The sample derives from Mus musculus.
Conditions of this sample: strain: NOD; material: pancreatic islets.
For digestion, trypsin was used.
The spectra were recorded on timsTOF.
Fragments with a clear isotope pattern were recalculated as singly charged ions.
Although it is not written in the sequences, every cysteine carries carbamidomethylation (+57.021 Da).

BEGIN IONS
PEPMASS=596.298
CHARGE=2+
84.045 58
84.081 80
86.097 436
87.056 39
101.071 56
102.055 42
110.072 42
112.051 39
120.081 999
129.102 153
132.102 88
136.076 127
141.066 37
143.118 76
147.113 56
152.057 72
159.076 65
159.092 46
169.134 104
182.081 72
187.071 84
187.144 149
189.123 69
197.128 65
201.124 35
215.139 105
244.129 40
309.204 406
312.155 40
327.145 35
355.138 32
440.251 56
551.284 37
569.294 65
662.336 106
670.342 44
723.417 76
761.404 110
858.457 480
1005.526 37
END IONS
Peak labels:
  132.102 y1
  189.123 y2
  662.336 y6
  761.404 y7
  858.457 y8
  1005.526 y9
  187.071 b2
  159.076 a2
  169.134 int(PV-CO)
  197.128 int(PV)
  244.129 int(DK)
  312.155 int(PVD)
  440.251 int(PVDK)
  569.294 int(PVDKE)
  670.342 int(PVDKET)
  84.045 imm(E-H2O)
  84.081 imm(K-NH3)
  86.097 imm(L/I)
  102.055 imm(E)
  120.081 imm(F)
Match: ADFPVDKETGL
ID confidence: very high, 99%
Next best: n/a
Calculated mass: 1190.5819 Da; Explained intensity: 64%; Cleavages seen: 6 of 10; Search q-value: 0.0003; Species: Mus musculus; Neutral mass: 1190.581 Da; Cleavage: one end was not made by the enzyme